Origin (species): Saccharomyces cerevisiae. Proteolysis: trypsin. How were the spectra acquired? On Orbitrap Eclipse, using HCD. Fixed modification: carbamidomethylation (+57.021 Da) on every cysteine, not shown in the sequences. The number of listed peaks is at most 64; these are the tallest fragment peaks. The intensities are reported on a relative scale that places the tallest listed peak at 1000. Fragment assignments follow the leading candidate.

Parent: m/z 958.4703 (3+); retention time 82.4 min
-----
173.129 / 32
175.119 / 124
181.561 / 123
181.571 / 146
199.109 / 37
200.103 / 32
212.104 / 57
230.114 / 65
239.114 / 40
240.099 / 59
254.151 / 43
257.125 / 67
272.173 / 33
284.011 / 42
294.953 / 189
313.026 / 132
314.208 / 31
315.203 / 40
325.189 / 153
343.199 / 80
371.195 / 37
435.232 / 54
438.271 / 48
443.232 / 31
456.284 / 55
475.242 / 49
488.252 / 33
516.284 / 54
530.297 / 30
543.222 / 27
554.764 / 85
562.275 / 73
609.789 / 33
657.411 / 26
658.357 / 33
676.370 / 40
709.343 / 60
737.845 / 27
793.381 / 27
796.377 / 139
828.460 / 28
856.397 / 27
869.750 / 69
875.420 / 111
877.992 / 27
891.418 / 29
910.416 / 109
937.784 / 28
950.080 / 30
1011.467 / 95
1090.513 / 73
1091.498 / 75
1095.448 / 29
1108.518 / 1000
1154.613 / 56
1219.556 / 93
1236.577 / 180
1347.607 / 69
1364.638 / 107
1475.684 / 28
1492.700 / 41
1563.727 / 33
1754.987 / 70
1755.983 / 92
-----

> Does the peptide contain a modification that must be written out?
No, nothing to report.

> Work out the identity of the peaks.
175.119 -> y1 +R, 475.242 -> y4 +GGW, 562.275 -> y5 +S, 709.343 -> y6 +F, 796.377 -> y7 +S, 910.416 -> y8 +N, 1011.467 -> y9 +T, 1108.518 -> y10 +P, 554.764 -> y10^2, 1236.577 -> y11 +Q, 1364.638 -> y12 +Q, 1492.700 -> y13 +Q, 1563.727 -> y14 +A, 230.114 -> b3 +AAS, 343.199 -> b4 +I, 456.284 -> b5 +L, 676.370 -> b7 +YG, 1090.513 -> y10-H2O, 1091.498 -> y10-NH3, 1219.556 -> y11-NH3, 609.789 -> y11-H2O^2, 1347.607 -> y12-NH3, 737.845 -> y13-H2O^2, 212.104 -> b3-H2O, 325.189 -> b4-H2O, 438.271 -> b5-H2O, 658.357 -> b7-H2O, 828.460 -> b9-H2O, 315.203 -> a4, 199.109 -> internal PT, 200.103 -> internal AQ, 257.125 -> internal QQ, 314.208 -> internal SIL

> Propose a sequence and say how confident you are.
AASILYGLGFSTEAQQQPTNSFSGGWR (prob. 99%)

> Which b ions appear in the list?
b3, b4, b5 and b7.